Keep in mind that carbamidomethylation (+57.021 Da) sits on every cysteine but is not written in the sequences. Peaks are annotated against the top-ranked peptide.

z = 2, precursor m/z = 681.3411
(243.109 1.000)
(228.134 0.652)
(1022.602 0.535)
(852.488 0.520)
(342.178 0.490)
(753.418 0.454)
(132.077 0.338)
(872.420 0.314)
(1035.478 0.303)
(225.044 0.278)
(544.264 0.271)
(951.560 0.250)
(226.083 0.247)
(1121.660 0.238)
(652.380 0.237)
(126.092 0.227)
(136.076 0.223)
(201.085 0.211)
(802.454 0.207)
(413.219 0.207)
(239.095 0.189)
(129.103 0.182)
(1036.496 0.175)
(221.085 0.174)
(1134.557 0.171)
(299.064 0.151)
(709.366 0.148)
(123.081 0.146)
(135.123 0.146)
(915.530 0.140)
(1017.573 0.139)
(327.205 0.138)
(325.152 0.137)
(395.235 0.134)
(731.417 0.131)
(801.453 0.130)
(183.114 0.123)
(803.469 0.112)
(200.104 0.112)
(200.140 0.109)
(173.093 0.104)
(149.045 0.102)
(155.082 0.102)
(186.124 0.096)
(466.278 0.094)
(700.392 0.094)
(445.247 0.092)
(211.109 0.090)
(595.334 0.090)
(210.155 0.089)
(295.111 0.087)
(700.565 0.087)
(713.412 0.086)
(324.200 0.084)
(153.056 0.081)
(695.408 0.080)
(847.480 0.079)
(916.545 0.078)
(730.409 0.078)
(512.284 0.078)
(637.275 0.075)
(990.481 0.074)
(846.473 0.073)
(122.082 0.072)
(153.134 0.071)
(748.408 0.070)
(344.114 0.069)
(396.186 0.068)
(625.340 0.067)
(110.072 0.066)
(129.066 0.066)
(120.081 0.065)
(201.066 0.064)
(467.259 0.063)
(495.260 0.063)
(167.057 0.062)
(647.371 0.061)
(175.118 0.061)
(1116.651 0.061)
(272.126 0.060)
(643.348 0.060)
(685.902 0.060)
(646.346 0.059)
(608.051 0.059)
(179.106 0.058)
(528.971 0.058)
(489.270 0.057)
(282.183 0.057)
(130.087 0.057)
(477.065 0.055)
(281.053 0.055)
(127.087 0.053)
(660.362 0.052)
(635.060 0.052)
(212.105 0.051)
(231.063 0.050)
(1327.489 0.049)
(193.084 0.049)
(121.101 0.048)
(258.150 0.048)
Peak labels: [(135.12, "y1-H2O"), (136.08, "imm Y"), (153.13, "y1"), (200.14, "a2"), (211.11, "b2-NH3"), (228.13, "b2"), (324.20, "y3"), (327.21, "b3"), (395.24, "y4"), (466.28, "y5"), (709.37, "y7"), (872.42, "y8"), (1035.48, "y9"), (1134.56, "y10")]
Best candidate: INVYYNEAAGNK[Label:13C(6)]
Estimated probability: 0.99
Modified residues: a heavy SILAC label on K12
Monoisotopic mass: 1360.6719 Da
Explained intensity: 19%
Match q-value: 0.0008
Protein's organism: Mus musculus
Neutral mass: 1360.668 Da

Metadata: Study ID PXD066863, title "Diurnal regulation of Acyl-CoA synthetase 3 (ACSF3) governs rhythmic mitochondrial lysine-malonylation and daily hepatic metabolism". Origin (species): Mus musculus. Liver extracts in 8 M urea with inhibitors, mixed with heavy SILAC reference, reduced, alkylated, LysC/trypsin digested, HLB desalted; anti-malonyl-lysine immunoaffinity enrichment; nanoLC C18 90-min gradient on Orbitrap Exploris 480. Peptides were produced with trypsin as the protease. The instrument was Orbitrap Exploris 480, and the fragmentation method was HCD.